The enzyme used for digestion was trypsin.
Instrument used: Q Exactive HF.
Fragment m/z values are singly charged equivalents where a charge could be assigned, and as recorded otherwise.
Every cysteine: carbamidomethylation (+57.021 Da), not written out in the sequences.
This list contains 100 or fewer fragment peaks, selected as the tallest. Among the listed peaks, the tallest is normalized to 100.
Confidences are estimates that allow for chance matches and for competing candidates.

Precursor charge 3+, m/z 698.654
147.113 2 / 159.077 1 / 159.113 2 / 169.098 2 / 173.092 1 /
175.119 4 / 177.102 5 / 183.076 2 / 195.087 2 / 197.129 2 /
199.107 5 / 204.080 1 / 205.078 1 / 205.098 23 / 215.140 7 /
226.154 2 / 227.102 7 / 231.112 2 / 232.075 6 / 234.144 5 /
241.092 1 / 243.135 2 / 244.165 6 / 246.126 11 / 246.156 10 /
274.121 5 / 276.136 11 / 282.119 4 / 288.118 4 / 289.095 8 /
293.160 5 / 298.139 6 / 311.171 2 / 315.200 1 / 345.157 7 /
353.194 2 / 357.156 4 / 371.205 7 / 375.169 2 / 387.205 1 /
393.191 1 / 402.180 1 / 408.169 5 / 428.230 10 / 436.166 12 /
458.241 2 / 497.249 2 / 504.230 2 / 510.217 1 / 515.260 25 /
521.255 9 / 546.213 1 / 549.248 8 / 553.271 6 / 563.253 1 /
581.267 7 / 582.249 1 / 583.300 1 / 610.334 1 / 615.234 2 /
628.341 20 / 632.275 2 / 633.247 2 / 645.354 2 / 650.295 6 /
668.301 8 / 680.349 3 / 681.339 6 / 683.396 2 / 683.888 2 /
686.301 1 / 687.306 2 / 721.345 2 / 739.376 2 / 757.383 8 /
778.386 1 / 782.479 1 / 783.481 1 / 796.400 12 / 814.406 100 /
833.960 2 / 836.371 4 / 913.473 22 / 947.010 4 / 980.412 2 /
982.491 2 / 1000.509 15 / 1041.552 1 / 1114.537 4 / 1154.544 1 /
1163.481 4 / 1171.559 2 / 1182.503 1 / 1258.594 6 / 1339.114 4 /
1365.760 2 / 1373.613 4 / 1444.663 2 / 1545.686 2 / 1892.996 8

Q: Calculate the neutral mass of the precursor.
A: In daltons, 2092.940, from (m/z − 1.00728) × 3.

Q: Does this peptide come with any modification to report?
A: The answer is no.

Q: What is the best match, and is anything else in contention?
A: FGACITADSGNSVGEISGHSK (near certain)

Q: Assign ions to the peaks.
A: y8 814.41, y5 515.26, b2 205.10, y9 913.47, y6 628.34, y10 1000.51, y8-H2O 796.40, b4 436.17, int(CI-CO) 246.13, b3 276.14, y4 428.23, a5 521.26, y7 757.38, int(GAC) 289.10, b5 549.25, y3 371.21, int(ACI) 345.16, int(IT) 215.14, int(AC) 232.08, b6 650.30, y13 1258.59, a2 177.10, y2 234.14, a4 408.17, int(CI) 274.12, int(TAD) 288.12, b12-H2O 1163.48, y11 1114.54, y14 1373.61, int(CIT-H2O) 357.16, int(SGH) 282.12, b8 836.37, y12 1171.56, y16 1545.69, y5-H2O 497.25, y3-H2O 353.19, y15 1444.66, y14²⁺ 687.31, b6-H2O 632.28, b7 721.35, y7-H2O 739.38, y1 147.11, y10-H2O 982.49, int(EI) 243.14, b10 980.41, int(GH) 195.09, int(IT-H2O) 197.13, int(CIT) 375.17, y6-H2O 610.33, int(GACI) 402.18, int(TA) 173.09, int(AC-CO) 204.08, y12-NH3 1154.54